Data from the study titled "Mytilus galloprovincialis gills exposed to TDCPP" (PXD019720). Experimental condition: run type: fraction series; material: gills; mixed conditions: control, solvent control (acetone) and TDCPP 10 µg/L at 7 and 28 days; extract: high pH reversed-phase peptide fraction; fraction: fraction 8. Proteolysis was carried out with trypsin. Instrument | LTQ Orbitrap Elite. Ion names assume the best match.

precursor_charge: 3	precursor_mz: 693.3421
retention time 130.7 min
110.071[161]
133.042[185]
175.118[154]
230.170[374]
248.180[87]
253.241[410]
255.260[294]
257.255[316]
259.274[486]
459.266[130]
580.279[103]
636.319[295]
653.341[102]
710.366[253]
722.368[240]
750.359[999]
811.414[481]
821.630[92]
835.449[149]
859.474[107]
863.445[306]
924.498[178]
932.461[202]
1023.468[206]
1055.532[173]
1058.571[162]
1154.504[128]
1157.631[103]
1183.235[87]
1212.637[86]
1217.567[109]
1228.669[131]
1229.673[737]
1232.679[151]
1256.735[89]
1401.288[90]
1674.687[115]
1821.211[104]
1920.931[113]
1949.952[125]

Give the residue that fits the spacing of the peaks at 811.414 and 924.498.
With a residue mass of 113.084, leucine or isoleucine (L/I) matches the gap of 113.084.

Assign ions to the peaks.
175.118 y1, 459.266 y4, 653.341 y6, 710.366 y7, 811.414 y8, 924.498 y9, 1055.532 y10, 636.319 b4, 750.359 b5, 863.445 b6, 1023.468 b7, 1154.504 b8, 722.368 a5, 835.449 a6, 110.071 H immonium, 133.042 C(cam) immonium, 230.170 cleaved tag

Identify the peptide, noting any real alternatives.
[TMT6plex]-FDSGNLC[Carbamidomethyl]MITGGHNLGR (high, 99%)

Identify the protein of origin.
40S ribosomal protein S4 (MGAL_10B081526, A0A8B6FLH7), residues 192 to 208.

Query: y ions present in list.
y1, y4, y6, y7, y8, y9 and y10.

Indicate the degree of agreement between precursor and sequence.
With a calculated m/z of 693.3418, the error comes to +0.4 ppm.